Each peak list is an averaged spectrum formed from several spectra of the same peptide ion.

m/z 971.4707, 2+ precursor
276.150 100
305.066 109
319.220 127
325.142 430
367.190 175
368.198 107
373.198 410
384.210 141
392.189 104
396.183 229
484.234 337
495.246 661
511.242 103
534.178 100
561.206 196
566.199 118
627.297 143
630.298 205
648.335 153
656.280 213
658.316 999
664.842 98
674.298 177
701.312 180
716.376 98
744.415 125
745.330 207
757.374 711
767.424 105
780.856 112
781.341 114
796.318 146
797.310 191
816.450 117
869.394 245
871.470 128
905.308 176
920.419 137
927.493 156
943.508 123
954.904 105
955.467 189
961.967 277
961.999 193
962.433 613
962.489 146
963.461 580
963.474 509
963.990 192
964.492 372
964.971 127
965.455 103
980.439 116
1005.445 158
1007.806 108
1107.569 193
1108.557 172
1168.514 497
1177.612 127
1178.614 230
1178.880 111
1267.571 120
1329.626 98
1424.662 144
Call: QGVVQYVYN(deam)NQFQPEK (very weak); else QGVVQYVYNN(deam)QFQPEK (very weak); else QGVVQYVYNNQ(deam)FQPEK (very weak)
These differ only in where the modification sits.
Assigned peaks for the leading candidate:
276.150 → y2
367.190 → b4-NH3
373.198 → y3
384.210 → b4
484.234 → y4-NH3
495.246 → b5-NH3
630.298 → y5-H2O
648.335 → y5
658.316 → b6-NH3
757.374 → b7-NH3
920.419 → b8-NH3
962.489 → precursor-H2O²⁺
1005.445 → y8
1168.514 → y9
1267.571 → y10
1424.662 → b12-NH3

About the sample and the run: The sample comes from Zea mays. Fragmented by CID.